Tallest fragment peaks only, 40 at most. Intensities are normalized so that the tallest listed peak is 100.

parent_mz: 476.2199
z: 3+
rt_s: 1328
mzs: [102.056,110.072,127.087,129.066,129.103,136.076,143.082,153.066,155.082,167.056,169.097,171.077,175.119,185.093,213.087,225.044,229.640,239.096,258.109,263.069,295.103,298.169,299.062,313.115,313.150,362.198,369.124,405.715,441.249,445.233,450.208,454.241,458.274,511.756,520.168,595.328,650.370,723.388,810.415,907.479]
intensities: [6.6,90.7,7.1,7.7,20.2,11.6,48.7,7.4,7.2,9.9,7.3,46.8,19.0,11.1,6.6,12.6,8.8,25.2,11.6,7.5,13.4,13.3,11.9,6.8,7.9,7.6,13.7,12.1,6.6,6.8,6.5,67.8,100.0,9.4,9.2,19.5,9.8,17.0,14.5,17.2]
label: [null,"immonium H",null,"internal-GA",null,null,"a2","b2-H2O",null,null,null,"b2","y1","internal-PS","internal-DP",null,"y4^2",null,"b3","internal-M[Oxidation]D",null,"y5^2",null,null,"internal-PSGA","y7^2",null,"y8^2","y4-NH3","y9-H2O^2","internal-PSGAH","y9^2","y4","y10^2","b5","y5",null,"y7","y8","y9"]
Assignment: [Delta:H(2)C(2)]-SGSM[Oxidation]DPSGAHPSVR (0.85)
Modifications: an acetaldehyde adduct on the N-terminus and oxidation on M4
Share of listed intensity explained: 78%
Cleavages seen: 9 of 13
Source protein: KH domain-containing, RNA-binding, signal transduction-associated protein 1 (KHDRBS1, Q07666)
Protein positions: 18-31

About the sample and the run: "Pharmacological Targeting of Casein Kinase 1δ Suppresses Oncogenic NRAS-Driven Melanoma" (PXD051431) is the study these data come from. The sample derives from Homo sapiens. Conditions of this sample: strain: SK-MEL-103; material: cells; treatment: bait: empty vector (FLAG-S); extract: tandem affinity purification (anti-FLAG then S-protein). Digestion was done with trypsin. Note that the data were acquired on Q Exactive with HCD fragmentation.